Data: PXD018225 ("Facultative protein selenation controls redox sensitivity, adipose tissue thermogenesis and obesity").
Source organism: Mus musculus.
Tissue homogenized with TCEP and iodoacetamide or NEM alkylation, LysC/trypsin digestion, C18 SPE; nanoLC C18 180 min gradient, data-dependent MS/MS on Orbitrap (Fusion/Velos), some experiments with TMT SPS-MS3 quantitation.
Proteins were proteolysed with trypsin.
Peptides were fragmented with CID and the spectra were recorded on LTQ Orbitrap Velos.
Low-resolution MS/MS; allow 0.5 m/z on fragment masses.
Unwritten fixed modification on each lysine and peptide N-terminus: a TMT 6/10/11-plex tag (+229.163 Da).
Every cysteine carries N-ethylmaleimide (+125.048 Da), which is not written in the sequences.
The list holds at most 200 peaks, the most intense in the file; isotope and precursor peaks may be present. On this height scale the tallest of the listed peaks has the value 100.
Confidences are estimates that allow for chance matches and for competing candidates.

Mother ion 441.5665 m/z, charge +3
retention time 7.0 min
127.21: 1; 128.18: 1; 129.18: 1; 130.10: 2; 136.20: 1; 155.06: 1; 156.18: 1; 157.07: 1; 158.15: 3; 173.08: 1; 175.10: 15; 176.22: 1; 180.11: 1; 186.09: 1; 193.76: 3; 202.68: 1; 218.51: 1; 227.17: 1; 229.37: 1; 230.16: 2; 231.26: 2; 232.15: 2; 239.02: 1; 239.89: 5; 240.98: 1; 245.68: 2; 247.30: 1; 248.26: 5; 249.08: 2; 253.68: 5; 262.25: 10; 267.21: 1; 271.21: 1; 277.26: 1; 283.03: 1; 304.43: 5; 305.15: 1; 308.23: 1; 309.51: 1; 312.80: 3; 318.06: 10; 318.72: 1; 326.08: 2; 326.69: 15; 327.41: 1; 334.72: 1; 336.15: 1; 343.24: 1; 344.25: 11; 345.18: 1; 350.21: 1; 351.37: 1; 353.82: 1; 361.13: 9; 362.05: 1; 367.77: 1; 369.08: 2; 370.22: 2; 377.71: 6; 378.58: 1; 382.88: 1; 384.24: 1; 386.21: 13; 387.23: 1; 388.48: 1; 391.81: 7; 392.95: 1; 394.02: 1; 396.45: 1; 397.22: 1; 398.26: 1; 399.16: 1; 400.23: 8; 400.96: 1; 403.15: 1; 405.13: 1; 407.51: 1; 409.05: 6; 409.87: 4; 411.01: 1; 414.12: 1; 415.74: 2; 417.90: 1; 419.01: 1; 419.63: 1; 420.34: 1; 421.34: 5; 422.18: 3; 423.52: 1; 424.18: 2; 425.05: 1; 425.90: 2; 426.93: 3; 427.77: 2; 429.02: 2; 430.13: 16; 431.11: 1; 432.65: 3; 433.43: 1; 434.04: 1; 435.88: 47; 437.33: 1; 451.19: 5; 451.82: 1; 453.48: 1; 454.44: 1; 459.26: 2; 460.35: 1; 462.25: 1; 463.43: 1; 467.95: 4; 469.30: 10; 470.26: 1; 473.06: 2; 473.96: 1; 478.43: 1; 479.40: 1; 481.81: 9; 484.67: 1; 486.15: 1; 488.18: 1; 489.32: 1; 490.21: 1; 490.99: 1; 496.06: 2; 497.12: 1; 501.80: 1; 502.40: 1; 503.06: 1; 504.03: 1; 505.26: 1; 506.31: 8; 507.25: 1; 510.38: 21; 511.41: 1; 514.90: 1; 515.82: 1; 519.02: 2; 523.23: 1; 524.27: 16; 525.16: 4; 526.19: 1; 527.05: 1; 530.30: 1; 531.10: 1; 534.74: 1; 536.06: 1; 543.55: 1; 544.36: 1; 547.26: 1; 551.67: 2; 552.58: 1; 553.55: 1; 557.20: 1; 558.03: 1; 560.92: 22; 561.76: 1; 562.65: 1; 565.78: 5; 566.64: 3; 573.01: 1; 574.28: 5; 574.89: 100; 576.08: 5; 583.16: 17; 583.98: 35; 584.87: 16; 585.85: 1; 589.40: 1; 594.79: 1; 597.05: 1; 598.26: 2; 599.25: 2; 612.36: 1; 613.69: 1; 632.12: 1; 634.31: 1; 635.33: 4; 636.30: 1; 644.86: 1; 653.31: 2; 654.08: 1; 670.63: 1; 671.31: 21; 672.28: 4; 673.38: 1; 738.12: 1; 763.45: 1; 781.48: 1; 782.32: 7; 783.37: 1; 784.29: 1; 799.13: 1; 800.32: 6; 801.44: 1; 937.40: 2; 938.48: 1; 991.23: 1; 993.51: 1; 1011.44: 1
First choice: RHEFYGER (99%)
PTMs: only the fixed ones; Monoisotopic mass: 1321.6730 Da; Share of listed intensity explained: 49%; Bonds covered: 7 of 7; Protein's organism: Mus musculus; Order not shown by the fragments: none
Fragment matches:
175.10  y1
361.13  y3
524.27  y4
671.31  y5
800.32  y6
937.40  y7
469.30  y7++
386.21  b1
193.76  b1++
262.25  b2++
326.69  b3++
400.23  b4++
481.81  b5++
510.38  b6++
574.89  b7++
158.15  y1-NH3
506.31  b2-NH3
635.33  b3-NH3
565.78  b7-H2O++
435.88  parent-H2O+++
362.05  y3 M+1
387.23  b1 M+1
507.25  b2-NH3 M+1
525.16  y4 M+1
636.30  b3-NH3 M+1
672.28  y5 M+1
801.44  y6 M+1
938.48  y7 M+1